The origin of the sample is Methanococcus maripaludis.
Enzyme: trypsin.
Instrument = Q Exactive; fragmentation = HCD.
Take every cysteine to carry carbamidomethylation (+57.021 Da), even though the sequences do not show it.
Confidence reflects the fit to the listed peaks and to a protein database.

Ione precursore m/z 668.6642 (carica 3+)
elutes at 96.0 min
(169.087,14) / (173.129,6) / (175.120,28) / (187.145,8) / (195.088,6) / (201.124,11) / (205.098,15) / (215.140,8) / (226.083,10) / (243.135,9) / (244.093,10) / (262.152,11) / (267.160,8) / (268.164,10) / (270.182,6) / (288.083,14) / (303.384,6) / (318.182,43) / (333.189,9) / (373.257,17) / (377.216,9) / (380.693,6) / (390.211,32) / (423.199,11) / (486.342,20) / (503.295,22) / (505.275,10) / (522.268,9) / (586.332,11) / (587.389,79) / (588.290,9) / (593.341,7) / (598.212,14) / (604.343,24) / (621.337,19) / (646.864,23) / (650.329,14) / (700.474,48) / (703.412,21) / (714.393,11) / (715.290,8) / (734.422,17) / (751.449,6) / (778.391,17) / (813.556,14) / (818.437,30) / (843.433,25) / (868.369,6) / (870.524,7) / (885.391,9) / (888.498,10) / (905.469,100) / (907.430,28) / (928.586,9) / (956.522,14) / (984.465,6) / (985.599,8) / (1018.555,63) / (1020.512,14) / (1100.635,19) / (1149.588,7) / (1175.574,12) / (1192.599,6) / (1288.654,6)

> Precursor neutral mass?
It comes to 2002.971 Da, via (m/z − 1.00728) × 3.

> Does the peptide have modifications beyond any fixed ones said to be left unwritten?
Yes, the peptide has oxidation on M13.

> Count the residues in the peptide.
Residue count: 18.

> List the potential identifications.
ENENEVLGVIEQM[Oxidation]LGASR, probability 0.99

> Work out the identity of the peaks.
390.211 is y4, 175.120 is y1, 907.430 is y8, 843.433 is y8-CH4SO, 503.295 is y5, 778.391 is y7, 956.522 is y9-CH4SO, 1020.512 is y9, 598.212 is b5-H2O, 650.329 is y6, 714.393 is y7-CH4SO, 586.332 is y6-CH4SO, 262.152 is y2, 226.083 is b2-H2O, 244.093 is b2, 333.189 is y3, 885.391 is b8, 715.290 is b6, 868.369 is b8-NH3, 984.465 is b9, 380.693 is y7-H2O²⁺, 270.182 is VLG internal

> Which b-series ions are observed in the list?
b2, b6, b8 and b9.

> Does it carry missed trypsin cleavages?
No.

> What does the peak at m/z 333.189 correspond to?
Ion y3 is the peak at m/z 333.189: the last 3 residues (ASR), charge 1+.

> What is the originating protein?
Translation initiation factor 1A (eif1a, Q6LZM1), residues 19 to 36.